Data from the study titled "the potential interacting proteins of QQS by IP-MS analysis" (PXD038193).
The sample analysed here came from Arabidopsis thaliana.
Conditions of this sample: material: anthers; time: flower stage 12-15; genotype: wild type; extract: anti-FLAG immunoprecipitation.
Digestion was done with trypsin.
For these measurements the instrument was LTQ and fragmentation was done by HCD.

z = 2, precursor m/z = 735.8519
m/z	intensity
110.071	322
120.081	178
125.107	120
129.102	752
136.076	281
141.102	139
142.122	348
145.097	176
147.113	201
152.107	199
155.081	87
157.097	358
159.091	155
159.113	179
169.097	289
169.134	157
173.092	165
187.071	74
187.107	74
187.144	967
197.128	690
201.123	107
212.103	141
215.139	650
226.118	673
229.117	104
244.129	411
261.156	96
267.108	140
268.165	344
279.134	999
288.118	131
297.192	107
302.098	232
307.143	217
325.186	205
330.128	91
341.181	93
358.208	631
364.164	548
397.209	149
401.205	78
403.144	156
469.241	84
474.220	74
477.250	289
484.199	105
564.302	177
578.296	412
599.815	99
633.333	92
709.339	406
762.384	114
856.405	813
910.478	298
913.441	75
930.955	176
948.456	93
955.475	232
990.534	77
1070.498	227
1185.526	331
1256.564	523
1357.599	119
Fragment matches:
ion	m/z
y(1)	147.113
y(2)	307.143
y(3)	364.164
y(4)	477.250
y(5)	578.296
y(6)	709.339
y(7)	856.405
y(8)	955.475
y(9)	1070.498
y(10)	1185.526
y(11)	1256.564
y(12)	1357.599
b(2)	215.139
b(4)	401.205
y(1)-H2O	129.102
b(2)-H2O	197.128
b(3)-H2O	268.165
a(2)	187.144
internal-TA-CO	145.097
internal-TA-H2O	155.081
internal-TA	173.092
internal-AD	187.071
internal-TAD	288.118
internal-ADD	302.098
internal-DDV	330.128
internal-TADD	403.144
immonium F	120.081
Best match: LTADDVFMTLGC(+57.02)K
Match probability: 0.99
Close rivals: none found
Calculated mass: 1469.6894 Da
Bonds covered: 12 of 12
Probably co-isolated: GVSVPALDKDC(+57.02)LWEFQPNK, charge 3, m/z 735.03; its peaks: b(2) 157.097, b(3) 244.129, y(2) 261.156, y(3) 358.208, y(5) 633.333, y(7) 948.456